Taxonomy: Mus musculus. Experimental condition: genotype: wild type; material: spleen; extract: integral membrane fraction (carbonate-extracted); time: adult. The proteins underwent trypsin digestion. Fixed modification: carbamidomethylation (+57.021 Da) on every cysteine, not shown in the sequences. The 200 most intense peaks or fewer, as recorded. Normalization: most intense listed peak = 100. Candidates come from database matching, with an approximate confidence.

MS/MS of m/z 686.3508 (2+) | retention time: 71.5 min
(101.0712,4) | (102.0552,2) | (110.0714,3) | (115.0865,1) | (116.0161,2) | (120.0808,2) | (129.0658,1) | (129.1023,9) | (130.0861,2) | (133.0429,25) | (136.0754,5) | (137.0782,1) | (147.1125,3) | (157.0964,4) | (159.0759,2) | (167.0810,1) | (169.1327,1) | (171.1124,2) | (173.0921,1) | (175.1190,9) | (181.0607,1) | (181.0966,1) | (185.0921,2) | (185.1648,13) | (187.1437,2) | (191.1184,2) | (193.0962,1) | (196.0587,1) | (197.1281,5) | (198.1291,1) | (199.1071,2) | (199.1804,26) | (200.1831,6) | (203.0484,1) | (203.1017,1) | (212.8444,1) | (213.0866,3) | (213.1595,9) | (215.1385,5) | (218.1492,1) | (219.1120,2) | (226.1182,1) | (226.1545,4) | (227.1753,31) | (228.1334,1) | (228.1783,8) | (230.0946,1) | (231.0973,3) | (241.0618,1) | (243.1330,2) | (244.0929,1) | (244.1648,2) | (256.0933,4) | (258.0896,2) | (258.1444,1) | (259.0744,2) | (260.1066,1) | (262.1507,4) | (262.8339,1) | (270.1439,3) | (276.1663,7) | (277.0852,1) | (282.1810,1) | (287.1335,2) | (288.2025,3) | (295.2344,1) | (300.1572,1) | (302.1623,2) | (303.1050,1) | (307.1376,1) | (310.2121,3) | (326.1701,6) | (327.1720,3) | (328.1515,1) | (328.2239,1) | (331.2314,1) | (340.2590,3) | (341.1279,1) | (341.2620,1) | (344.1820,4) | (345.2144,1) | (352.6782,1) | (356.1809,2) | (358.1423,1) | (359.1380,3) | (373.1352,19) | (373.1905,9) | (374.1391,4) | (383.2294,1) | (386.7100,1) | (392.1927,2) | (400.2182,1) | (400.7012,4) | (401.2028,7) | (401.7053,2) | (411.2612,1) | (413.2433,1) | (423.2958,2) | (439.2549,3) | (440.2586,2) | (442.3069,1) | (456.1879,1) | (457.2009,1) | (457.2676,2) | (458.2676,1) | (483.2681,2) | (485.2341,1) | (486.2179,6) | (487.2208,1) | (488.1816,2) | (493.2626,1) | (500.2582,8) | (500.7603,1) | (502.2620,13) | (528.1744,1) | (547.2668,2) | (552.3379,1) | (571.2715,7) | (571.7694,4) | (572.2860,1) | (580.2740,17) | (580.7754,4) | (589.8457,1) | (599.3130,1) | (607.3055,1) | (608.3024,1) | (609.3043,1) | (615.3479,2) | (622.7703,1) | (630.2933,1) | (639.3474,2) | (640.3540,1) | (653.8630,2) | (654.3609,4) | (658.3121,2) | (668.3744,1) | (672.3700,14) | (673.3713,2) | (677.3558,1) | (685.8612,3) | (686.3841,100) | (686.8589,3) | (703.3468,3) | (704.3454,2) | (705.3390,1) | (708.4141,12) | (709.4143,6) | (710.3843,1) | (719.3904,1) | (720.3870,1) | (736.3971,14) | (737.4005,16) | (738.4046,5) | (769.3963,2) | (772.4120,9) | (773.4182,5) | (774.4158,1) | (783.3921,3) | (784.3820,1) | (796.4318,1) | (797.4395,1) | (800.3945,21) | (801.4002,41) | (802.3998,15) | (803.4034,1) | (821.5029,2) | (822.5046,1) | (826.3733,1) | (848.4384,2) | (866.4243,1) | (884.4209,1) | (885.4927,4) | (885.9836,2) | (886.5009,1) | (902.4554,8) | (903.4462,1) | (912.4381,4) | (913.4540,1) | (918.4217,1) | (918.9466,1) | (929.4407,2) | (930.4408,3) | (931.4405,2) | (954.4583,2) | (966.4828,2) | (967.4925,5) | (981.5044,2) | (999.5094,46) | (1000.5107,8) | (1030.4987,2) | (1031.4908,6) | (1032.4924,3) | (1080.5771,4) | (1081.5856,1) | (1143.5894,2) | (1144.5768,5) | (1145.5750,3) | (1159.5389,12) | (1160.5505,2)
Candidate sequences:
1. LVCPTEGLPETR | near certain
PTMs: only the fixed ones | Molecular formula: C58H98N16O20S | Precursor error: +0.5 ppm | Share of listed intensity explained: 29% | Neutral mass: 1370.687 Da | Order not shown by the fragments: L1-V2, T5-E6
Fragment assignments:
999.51 y9+
133.04 Imm-C(cam)
580.27 y10++
672.37 y6+
502.26 y4+
185.16 a2+
1159.54 y10+
213.16 b2+
373.19 b3+
175.12 y1+
1000.51 y9+ M+1
902.46 y8+
500.26 y9++
276.17 y2+
401.20 int. TEGL
571.27 y10-H2O++
967.49 b9+
580.78 y10++ M+1
654.36 y6-H2O+
571.77 y10-H2O++ M+1
359.14 int. CPT
783.39 y7-H2O+
981.50 y9-H2O+
673.37 y6+ M+1
615.35 y5+
102.06 Imm-E
488.18 int. CPTE
1160.55 y10+ M+1
500.76 y9++ M+1
328.15 int. PTE
784.38 y7-NH3+
485.23 y4-NH3+
300.16 int. EGL
341.13 int. CPT-H2O